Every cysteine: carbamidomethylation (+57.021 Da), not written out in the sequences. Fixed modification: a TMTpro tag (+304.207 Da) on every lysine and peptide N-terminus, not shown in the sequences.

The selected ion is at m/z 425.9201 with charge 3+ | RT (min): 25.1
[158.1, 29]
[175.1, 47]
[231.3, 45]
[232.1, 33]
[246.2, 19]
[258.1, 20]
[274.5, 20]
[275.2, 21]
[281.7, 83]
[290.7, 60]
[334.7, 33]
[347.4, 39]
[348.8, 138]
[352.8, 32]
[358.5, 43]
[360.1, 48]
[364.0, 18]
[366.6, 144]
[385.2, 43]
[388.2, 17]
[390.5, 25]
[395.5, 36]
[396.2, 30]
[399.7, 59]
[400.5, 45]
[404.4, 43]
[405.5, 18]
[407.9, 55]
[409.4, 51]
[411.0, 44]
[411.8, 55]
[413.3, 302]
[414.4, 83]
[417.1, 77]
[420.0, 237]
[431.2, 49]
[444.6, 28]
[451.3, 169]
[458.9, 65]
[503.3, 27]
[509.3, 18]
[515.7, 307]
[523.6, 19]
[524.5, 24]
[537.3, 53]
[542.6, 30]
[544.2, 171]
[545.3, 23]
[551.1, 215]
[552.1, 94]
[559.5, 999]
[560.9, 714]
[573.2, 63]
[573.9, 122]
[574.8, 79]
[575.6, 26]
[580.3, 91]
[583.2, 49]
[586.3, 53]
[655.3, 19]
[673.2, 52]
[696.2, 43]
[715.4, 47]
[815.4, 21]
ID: RAAELANAR
ID confidence: 0.99
Could also be: none
PTMs: only the fixed ones
Calculated monoisotopic mass: 1274.7380 Da
Bond coverage: 6 of 8
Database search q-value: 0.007
Order not fixed by the main ion series: A2-E4
Ion assignments:
175.1 → y1
246.2 → y2
360.1 → y3
366.6 → b4 2+
420.0 → p-H2O 3+
431.2 → y4
458.9 → b6 2+
515.7 → b7 2+
544.2 → y5
545.3 → y5 13C
551.1 → b8 2+
815.4 → y8

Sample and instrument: Source organism: Homo sapiens. Proteolysis was carried out with trypsin. Instrument: Orbitrap Fusion Lumos; fragmentation: CID. MS2 resolution: low (0.5 m/z tolerance).